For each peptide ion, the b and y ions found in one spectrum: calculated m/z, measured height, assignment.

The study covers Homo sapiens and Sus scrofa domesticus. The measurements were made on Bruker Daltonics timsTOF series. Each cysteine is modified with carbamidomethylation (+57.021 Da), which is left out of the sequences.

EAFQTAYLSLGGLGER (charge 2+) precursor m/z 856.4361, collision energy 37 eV
- x = 304.162 RelativeIntensity = 0.447 ann = y2
- x = 348.155 RelativeIntensity = 0.522 ann = b3
- x = 361.183 RelativeIntensity = 0.242 ann = y3
- x = 474.267 RelativeIntensity = 0.391 ann = y4
- x = 476.214 RelativeIntensity = 0.180 ann = b4
- x = 531.289 RelativeIntensity = 0.385 ann = y5
- x = 577.262 RelativeIntensity = 0.329 ann = b5
- x = 588.310 RelativeIntensity = 1.000 ann = y6
- x = 648.299 RelativeIntensity = 0.273 ann = b6
- x = 701.394 RelativeIntensity = 0.292 ann = y7
- x = 788.426 RelativeIntensity = 0.534 ann = y8
- x = 811.362 RelativeIntensity = 0.453 ann = b7
- x = 901.510 RelativeIntensity = 0.410 ann = y9
- x = 924.446 RelativeIntensity = 0.354 ann = b8
- x = 1011.478 RelativeIntensity = 0.155 ann = b9
- x = 1064.573 RelativeIntensity = 0.161 ann = y10
- x = 1124.562 RelativeIntensity = 0.292 ann = b10
- x = 1135.611 RelativeIntensity = 0.460 ann = y11
- x = 1236.658 RelativeIntensity = 0.292 ann = y12
- x = 1238.605 RelativeIntensity = 0.186 ann = b12
- x = 1511.785 RelativeIntensity = 0.062 ann = y14

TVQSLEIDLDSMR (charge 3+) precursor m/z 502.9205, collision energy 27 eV
- x = 201.123 RelativeIntensity = 0.314 ann = b2
- x = 311.155 RelativeIntensity = 0.483 ann = y5(2+)
- x = 329.182 RelativeIntensity = 0.779 ann = b3
- x = 393.191 RelativeIntensity = 0.273 ann = y3
- x = 416.214 RelativeIntensity = 0.646 ann = b4
- x = 508.218 RelativeIntensity = 0.372 ann = y4
- x = 529.298 RelativeIntensity = 0.058 ann = b5
- x = 621.302 RelativeIntensity = 1.000 ann = y5
- x = 658.341 RelativeIntensity = 0.262 ann = b6
- x = 736.329 RelativeIntensity = 0.390 ann = y6
- x = 849.413 RelativeIntensity = 0.192 ann = y7
- x = 886.452 RelativeIntensity = 0.366 ann = b8
- x = 978.456 RelativeIntensity = 0.273 ann = y8

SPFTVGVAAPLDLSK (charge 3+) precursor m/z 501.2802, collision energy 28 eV
- x = 336.700 RelativeIntensity = 0.667 ann = y6(2+)
- x = 347.229 RelativeIntensity = 0.645 ann = y3
- x = 372.219 RelativeIntensity = 1.000 ann = y7(2+)
- x = 433.208 RelativeIntensity = 0.753 ann = b4
- x = 462.256 RelativeIntensity = 0.280 ann = y4
- x = 575.340 RelativeIntensity = 0.796 ann = y5
- x = 589.298 RelativeIntensity = 0.333 ann = b6
- x = 672.393 RelativeIntensity = 0.968 ann = y6
- x = 688.366 RelativeIntensity = 0.097 ann = b7
- x = 743.430 RelativeIntensity = 0.312 ann = y7
- x = 759.404 RelativeIntensity = 0.215 ann = b8
- x = 814.467 RelativeIntensity = 0.430 ann = y8

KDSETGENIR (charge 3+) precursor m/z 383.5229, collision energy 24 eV
- x = 244.129 RelativeIntensity = 0.460 ann = b2
- x = 331.161 RelativeIntensity = 0.270 ann = b3
- x = 402.246 RelativeIntensity = 1.000 ann = y3
- x = 460.204 RelativeIntensity = 0.619 ann = b4
- x = 531.289 RelativeIntensity = 0.895 ann = y4
- x = 588.310 RelativeIntensity = 0.454 ann = y5

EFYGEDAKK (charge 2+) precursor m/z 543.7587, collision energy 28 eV
- x = 277.118 RelativeIntensity = 0.584 ann = b2
- x = 461.272 RelativeIntensity = 1.000 ann = y4
- x = 497.203 RelativeIntensity = 0.648 ann = b4
- x = 590.314 RelativeIntensity = 0.479 ann = y5
- x = 647.336 RelativeIntensity = 0.986 ann = y6
- x = 810.399 RelativeIntensity = 0.535 ann = y7

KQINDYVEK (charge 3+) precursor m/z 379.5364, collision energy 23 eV
- x = 276.155 RelativeIntensity = 0.602 ann = y2
- x = 370.245 RelativeIntensity = 0.549 ann = b3
- x = 375.224 RelativeIntensity = 0.974 ann = y3
- x = 484.288 RelativeIntensity = 0.319 ann = b4
- x = 538.287 RelativeIntensity = 0.566 ann = y4
- x = 599.315 RelativeIntensity = 0.841 ann = b5
- x = 653.314 RelativeIntensity = 1.000 ann = y5
- x = 762.378 RelativeIntensity = 0.425 ann = b6
- x = 767.357 RelativeIntensity = 0.593 ann = y6